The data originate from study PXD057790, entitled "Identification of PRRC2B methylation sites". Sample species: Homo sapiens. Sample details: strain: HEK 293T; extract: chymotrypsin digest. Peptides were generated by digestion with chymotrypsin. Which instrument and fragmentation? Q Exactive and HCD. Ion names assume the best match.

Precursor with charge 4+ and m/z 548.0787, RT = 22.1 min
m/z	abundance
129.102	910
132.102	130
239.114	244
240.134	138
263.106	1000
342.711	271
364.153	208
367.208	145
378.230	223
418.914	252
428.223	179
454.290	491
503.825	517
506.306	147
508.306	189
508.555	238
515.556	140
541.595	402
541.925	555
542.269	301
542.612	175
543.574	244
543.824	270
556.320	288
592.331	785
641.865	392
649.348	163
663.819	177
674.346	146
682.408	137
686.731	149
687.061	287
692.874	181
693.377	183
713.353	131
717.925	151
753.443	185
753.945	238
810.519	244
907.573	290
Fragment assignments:
y1 +L 132.102
y7 810.519
y8 +P 907.573
y8++ 454.290
y9++ +V 503.825
y13++ 682.408
y14++ +A 717.925
y15++ +A 753.443
b4 428.223
b5 +K 556.320
b6++ +K 342.711
b7++ +A 378.230
b10++ +AGK 506.306
b12++ +GD 592.331
b13++ +V 641.865
b20+++ 686.731
p-H2O++++ 543.574
p-NH3++++ 543.824
b20+++ iso1 687.061
y15++ iso1 753.945
ID: ARAEKKAAGKGDVPTKRPPVL
How sure: secure
Other contenders: n/a
PTMs: none; Elemental formula: C96H169N31O27; Mass error: +2.4 ppm; Intensity explained: 49%; Bonds covered: 10 of 20; Source protein: Large ribosomal subunit protein eL8 (RPL7A, P62424); Location: 116-136; Organism: Homo sapiens; Neutral mass: 2188.286 Da; Order not fixed by the main ion series: A1-E4, G9-K10, G11-D12, T15-V20